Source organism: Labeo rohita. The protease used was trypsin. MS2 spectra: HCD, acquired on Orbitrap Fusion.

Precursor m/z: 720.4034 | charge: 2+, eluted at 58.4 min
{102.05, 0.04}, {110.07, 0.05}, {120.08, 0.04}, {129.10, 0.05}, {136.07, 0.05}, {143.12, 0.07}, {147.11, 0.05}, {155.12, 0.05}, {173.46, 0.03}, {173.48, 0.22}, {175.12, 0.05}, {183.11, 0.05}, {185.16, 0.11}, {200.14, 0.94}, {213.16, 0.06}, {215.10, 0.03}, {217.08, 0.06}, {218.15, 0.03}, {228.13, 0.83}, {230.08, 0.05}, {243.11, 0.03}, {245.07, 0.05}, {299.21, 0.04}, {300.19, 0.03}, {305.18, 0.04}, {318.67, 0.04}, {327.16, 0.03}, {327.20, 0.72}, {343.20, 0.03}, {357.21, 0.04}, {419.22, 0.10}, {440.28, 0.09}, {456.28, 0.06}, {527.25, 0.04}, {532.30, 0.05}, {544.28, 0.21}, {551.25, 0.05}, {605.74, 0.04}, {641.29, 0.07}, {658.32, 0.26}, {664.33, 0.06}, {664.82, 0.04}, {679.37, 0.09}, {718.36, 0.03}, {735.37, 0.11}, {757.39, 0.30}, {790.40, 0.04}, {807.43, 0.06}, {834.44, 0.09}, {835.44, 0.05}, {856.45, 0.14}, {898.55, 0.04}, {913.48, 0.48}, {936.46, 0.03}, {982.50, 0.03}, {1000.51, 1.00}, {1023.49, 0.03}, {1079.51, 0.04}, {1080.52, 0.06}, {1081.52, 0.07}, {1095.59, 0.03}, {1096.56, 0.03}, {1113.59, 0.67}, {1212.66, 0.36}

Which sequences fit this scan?
NIVISGVVNPSANR
Match probability: 99%

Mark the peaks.
175.12 -> y(1), 544.28 -> y(5), 658.32 -> y(6), 757.39 -> y(7), 856.45 -> y(8), 913.48 -> y(9), 1000.51 -> y(10), 1113.59 -> y(11), 1212.66 -> y(12), 228.13 -> b(2), 327.20 -> b(3), 440.28 -> b(4), 527.25 -> y(5)-NH3, 641.29 -> y(6)-NH3, 982.50 -> y(10)-H2O, 1095.59 -> y(11)-H2O, 1096.56 -> y(11)-NH3, 200.14 -> a(2), 299.21 -> a(3), 185.16 -> internal IV-CO, 213.16 -> internal IV, 300.19 -> internal VIS, 343.20 -> internal SGVV
Looks chimeric with: LGEHNIAVNEGSEQFIDSAK (3+, m/z 720.02): 147.11 -> y(1), 218.15 -> y(2), 305.18 -> y(3), 551.25 -> b(5), 664.33 -> b(6), 735.37 -> b(7), 834.44 -> b(8)